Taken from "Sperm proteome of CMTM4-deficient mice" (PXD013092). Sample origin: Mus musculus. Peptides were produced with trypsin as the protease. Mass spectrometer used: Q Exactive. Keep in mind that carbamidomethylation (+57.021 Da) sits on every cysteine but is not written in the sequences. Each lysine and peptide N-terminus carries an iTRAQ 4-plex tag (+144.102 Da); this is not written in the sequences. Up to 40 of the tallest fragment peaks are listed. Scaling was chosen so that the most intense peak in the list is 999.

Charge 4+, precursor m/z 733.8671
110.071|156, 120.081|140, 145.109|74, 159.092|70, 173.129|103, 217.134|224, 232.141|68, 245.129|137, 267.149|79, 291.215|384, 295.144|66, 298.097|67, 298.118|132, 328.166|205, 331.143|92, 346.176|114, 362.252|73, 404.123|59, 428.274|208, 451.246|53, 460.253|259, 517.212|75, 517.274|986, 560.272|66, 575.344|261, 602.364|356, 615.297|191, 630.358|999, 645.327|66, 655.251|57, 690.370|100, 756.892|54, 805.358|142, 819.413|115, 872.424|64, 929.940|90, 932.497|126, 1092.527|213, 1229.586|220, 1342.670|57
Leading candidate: SLDGIPFTVDACGLIHCIEDFHK
Certainty: secure, 99%
Molecular formula: C125[13C]6H202N32[15N]2O38S2; Calculated monoisotopic mass: 2931.4503 Da; Precursor error: -3.7 ppm; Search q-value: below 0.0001; Protein match: Lipoma-preferred partner homolog (Lpp, Q8BFW7); Location: 509-531; Taxon: Mus musculus
Annotated peaks: 110.071 = H immonium, 120.081 = F immonium, 145.109 = whole tag, 217.134 = internal PF-CO, 232.141 = b1, 245.129 = internal PF, 291.215 = y1, 298.097 = internal HC, 328.166 = internal PFT-H2O, 331.143 = internal CGL, 346.176 = internal PFT, 404.123 = internal DACG, 428.274 = y2, 460.253 = b3, 517.274 = b4, 560.272 = internal PFTVD, 575.344 = y3, 602.364 = a5, 615.297 = y8 2+, 630.358 = b5, 690.370 = y4, 756.892 = y11 2+, 819.413 = y5, 872.424 = y13 2+, 929.940 = y14 2+, 932.497 = y6, 1092.527 = y7, 1229.586 = y8, 1342.670 = y9